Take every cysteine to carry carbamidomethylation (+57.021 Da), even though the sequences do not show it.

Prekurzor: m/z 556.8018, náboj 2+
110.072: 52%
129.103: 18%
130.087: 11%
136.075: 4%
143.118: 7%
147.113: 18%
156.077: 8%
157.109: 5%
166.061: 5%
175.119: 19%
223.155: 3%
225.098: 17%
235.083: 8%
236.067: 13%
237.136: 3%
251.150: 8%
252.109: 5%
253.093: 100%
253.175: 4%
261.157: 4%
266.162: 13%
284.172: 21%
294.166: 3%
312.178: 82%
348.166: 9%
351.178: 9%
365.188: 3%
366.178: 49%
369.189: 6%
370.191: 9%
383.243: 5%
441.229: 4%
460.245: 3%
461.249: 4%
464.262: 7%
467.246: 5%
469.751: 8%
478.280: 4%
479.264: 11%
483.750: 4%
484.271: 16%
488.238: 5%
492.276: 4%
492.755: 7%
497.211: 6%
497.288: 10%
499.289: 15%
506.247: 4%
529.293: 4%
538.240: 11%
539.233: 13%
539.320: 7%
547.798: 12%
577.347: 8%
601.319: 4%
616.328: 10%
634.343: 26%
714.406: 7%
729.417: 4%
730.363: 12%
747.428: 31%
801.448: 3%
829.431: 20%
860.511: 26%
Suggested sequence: DHLIHNVHK
Certainty: 0.99
PTMs: none
Theoretical neutral mass: 1111.5887 Da
Mass error: +0.3 ppm
Bond coverage: 8 of 8
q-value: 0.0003
Taxon: Gallus gallus
Precursor neutral mass: 1111.589 Da
Order not shown by the fragments: none
Peak assignments:
110.072 → imm. H
129.103 → y1-H2O
130.087 → y1-NH3
147.113 → y1
223.155 → internal HL-CO
225.098 → a2
235.083 → b2-H2O
237.136 → internal VH
251.150 → internal HL
252.109 → internal HN
253.093 → b2
266.162 → y2-H2O
284.172 → y2
348.166 → b3-H2O
351.178 → internal HNV
366.178 → b3
383.243 → y3
461.249 → b4-H2O
464.262 → internal IHNV
478.280 → internal LIHN
479.264 → b4
483.750 → b8^2
488.238 → internal HNVH
497.288 → y4
499.289 → y8^2
547.798 → precursor-H2O^2
634.343 → y5
730.363 → b6
747.428 → y6
829.431 → b7
860.511 → y7

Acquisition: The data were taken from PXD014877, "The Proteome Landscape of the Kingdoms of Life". The sample: organism: Gallus gallus; fraction: high-pH fraction 7. Protease used: trypsin. MS/MS on Q Exactive, fragmentation by HCD.